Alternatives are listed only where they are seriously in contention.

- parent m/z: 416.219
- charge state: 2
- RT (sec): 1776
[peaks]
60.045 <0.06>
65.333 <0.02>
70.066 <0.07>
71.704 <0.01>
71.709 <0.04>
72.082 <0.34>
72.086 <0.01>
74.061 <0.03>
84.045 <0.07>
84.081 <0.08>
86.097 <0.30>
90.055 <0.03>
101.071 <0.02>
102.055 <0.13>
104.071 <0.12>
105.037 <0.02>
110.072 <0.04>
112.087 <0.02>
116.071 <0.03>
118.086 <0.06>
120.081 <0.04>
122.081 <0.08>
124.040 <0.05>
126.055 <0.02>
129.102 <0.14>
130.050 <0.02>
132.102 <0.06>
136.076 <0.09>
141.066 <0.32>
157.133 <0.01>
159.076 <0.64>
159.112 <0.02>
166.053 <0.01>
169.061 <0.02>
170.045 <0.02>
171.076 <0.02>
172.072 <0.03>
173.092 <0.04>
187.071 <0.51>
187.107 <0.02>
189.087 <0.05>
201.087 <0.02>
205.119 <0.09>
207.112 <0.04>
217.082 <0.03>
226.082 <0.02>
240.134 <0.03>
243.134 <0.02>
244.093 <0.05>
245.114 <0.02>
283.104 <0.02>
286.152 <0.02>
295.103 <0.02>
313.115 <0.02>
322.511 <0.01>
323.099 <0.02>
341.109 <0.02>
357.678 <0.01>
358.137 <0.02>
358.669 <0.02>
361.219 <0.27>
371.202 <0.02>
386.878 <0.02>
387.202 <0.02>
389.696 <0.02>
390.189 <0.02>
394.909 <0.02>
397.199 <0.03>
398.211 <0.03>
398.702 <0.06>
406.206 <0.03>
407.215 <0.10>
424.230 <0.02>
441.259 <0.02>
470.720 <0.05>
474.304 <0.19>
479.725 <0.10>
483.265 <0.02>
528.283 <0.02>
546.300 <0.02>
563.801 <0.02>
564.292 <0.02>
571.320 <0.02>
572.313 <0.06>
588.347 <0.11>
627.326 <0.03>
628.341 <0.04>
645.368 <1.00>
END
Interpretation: GEGNIRSV [confident, 99%]
Modifications: none; Elemental formula: C33H58N12O13; Calculated mass: 830.4246 Da; Explained intensity: 64%; Bond coverage: 6 of 7; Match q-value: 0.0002; Protein's organism: Homo sapiens; Precursor neutral mass: 830.423 Da; Residues the ladder does not order: G1-E2
What each peak is: 645.368 (y6); 159.076 (a2); 187.071 (b2); 72.082 (imm(V)); 86.097 (imm(L/I)); 361.219 (y3); 474.304 (y4); 102.055 (imm(E)); 588.347 (y5); 407.215 (parent-H2O++); 205.119 (y2); 84.045 (imm(E-H2O)); 118.086 (y1); 60.045 (imm(S)); 244.093 (b3); 628.341 (y6-NH3); 627.326 (b6); 172.072 (internal-GN); 169.061 (b2-H2O); 226.082 (b3-H2O); 358.137 (b4); 571.320 (y5-NH3); 441.259 (internal-GNIR); 341.109 (b4-NH3); 112.087 (imm(R-NH3)); 187.107 (y2-H2O); 357.678 (b7++)

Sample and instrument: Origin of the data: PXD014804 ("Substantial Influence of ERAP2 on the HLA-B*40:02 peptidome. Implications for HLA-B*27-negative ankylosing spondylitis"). Sample: Homo sapiens. Sample conditions: strain: HMy2.C1R transfected with HLA-B*40:02; material: B lymphoblastoid cells; extract: HLA class I-bound peptides (W6/32 immunoaffinity, acid elution). A protease was not used on the sample before the peptides were measured. These are HCD spectra acquired on Q Exactive.